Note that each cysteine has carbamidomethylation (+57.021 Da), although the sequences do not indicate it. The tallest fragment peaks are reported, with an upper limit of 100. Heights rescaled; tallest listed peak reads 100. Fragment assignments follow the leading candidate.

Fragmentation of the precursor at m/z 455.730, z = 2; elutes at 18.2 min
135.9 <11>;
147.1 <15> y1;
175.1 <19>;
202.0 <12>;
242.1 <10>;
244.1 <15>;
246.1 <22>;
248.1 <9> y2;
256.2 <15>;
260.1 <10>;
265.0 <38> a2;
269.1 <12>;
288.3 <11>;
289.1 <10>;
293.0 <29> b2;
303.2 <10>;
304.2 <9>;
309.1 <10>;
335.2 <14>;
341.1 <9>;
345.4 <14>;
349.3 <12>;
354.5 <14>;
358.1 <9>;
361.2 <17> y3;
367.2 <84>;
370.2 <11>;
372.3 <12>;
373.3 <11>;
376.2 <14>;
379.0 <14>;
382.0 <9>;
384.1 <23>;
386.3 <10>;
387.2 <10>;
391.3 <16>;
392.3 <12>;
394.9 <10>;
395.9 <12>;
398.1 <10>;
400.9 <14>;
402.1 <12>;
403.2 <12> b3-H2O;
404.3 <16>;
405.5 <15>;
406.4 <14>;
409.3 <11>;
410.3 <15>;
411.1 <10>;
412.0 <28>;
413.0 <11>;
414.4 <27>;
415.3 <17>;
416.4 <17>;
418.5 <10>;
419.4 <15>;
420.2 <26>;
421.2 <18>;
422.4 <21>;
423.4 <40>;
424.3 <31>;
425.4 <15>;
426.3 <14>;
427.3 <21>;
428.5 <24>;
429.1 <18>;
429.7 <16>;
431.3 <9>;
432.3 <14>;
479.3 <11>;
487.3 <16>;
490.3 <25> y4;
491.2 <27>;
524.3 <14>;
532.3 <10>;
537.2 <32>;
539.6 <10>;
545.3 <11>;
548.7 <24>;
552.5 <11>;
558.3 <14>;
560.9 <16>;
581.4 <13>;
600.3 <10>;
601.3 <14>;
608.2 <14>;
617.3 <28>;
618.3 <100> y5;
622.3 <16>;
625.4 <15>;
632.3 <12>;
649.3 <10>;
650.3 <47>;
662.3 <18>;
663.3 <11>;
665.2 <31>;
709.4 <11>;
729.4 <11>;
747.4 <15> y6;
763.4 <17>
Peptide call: YEQEITK
Reliability: fairly high, 90%
Close rivals: none found
PTMs: none; Chemical formula: C40H63N9O15; Theoretical neutral mass: 909.4444 Da; Matched intensity: 15%; Measured neutral mass: 909.445 Da; Residues whose order the peaks leave open: none

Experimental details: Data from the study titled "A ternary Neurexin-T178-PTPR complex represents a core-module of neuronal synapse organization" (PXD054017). Organisms in this study: Mus musculus and Rattus norvegicus. Brain or neuron membrane fractions solubilized in CL-91, affinity-purified, run briefly on SDS-PAGE, lanes cut in two sections, in-gel trypsin digest; nanoLC C18, acetic acid/acetonitrile gradient, Orbitrap Elite (CID top10) or Q Exactive HF-X (HCD top25), positive mode. Experimental condition: material: brain membrane fraction; treatment: affinity purification with anti-NRX1-3; method: Orbitrap Elite, CID top10. Protease for the digest: trypsin. Fragment ions were generated by CID. Low-resolution MS/MS; allow 0.5 m/z on fragment masses.